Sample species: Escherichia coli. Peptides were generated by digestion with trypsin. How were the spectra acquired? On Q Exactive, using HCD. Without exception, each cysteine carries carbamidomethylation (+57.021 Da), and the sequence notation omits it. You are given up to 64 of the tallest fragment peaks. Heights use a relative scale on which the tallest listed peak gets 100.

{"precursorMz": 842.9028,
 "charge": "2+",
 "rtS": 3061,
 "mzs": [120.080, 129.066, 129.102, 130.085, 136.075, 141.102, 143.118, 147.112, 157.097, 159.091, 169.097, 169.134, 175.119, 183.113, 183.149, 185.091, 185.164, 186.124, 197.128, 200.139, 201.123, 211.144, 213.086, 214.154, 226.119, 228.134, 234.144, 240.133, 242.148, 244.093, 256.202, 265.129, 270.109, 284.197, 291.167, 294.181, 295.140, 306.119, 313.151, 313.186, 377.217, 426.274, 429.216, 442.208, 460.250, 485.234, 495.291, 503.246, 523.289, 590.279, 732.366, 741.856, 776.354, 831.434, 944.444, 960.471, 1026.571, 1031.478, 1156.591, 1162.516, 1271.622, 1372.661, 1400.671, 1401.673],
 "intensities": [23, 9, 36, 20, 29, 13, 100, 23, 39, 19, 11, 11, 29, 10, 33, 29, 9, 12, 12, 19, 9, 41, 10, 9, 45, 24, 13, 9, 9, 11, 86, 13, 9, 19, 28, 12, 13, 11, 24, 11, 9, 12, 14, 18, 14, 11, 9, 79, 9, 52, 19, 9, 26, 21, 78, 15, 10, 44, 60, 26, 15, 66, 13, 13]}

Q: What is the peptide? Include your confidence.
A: SPQPLMSPAWSPDGSK (0.99)

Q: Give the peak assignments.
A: 129.102 = y1-H2O | 130.085 = y1-NH3 | 147.112 = y1 | 157.097 = a2 | 159.091 = Imm-W | 185.091 = b2 | 234.144 = y2 | 270.109 = int PDG | 291.167 = y3 | 295.140 = b3-H2O | 313.151 = b3 | 429.216 = int PLMS | 442.208 = int SPAW | 485.234 = y5-H2O | 495.291 = a5 | 503.246 = y5 | 523.289 = b5 | 590.279 = y6 | 741.856 = y14-H2O++ | 776.354 = y7 | 944.444 = y9 | 1031.478 = y10 | 1162.516 = y11 | 1372.661 = y13

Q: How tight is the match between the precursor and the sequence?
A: Error in ppm: -1.0 (calculated m/z 842.9036).

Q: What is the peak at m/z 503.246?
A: At m/z 503.246 the ion is y5, which denotes the last 5 residues (PDGSK), charge 1+.

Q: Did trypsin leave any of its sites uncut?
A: No missed cleavages.

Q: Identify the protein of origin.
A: Tol-Pal system protein TolB (tolB, P0A857), residues 198 to 213.